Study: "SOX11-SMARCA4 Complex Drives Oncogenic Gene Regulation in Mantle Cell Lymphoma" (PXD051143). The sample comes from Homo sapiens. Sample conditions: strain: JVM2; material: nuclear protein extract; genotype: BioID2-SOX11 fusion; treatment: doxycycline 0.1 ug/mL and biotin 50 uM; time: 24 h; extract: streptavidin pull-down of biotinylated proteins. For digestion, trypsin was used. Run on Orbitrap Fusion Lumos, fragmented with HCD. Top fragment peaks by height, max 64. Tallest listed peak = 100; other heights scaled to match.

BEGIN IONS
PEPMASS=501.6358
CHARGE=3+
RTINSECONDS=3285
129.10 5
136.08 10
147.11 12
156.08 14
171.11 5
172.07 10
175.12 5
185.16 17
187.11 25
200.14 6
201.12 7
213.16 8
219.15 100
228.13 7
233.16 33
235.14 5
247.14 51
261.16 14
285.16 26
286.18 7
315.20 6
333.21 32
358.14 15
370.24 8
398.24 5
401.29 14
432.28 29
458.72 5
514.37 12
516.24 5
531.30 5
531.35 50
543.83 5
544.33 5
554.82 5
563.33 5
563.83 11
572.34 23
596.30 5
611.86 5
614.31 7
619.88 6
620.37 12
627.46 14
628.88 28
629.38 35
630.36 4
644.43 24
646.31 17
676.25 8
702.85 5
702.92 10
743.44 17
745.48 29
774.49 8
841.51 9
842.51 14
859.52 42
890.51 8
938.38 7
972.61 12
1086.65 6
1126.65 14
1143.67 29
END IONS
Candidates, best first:
1) VFIGNLNTLVVK[Carboxymethyl]K, 75%
Neutral mass: 1501.886 Da
Explained peaks: y1 147.11, y2 333.21, y3 432.28, y4 531.35, y5 644.43, y6 745.48, y7 859.52, y8 972.61, y9 1086.65, y9++ 543.83, y10 1143.67, y10++ 572.34, y11++ 628.88, b2 247.14, b5 531.30, y1-H2O 129.10, y2-H2O 315.20, y7-H2O 841.51, y7-NH3 842.51, y10-NH3 1126.65, y10-H2O++ 563.33, y10-NH3++ 563.83, y11-H2O++ 619.88, y11-NH3++ 620.37, a2 219.15, internal-IG 171.11, internal-GN 172.07, internal-LV-CO 185.16, internal-NL-CO 200.14, internal-LV 213.16, internal-NL 228.13, internal-FI-CO 233.16, internal-FI 261.16, internal-IGN 285.16, internal-VK[Carboxymethyl] 286.18, internal-IGNL 398.24, y9++ isotope 544.33, y11++ isotope 629.38